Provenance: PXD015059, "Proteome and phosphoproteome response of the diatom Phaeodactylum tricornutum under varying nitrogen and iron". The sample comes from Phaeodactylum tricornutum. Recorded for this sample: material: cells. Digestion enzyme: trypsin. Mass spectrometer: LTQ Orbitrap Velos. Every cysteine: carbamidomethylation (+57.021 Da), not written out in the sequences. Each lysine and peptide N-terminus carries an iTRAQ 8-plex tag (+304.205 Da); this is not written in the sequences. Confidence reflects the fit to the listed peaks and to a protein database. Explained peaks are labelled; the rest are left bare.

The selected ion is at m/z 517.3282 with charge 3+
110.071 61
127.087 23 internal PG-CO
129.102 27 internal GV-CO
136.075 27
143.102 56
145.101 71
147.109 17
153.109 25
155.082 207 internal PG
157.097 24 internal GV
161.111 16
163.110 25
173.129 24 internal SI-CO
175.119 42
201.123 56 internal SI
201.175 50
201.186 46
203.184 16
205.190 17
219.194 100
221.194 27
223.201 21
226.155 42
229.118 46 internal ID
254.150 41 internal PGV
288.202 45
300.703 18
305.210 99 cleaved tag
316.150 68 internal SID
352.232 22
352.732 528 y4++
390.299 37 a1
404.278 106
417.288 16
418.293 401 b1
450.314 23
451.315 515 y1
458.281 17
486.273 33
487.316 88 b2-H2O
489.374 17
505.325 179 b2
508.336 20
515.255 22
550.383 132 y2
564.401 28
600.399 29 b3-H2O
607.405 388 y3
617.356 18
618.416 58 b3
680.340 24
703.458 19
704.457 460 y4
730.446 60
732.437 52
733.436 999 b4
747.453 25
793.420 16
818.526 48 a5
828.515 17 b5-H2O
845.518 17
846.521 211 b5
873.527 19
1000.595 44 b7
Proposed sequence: LSIDLPGVK
Confidence: 99%
Mods: only the fixed ones | Calculated mass: 1548.9701 Da | Bond coverage: 8 of 8 | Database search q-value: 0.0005 | Species: Phaeodactylum tricornutum | Residues whose order the peaks leave open: none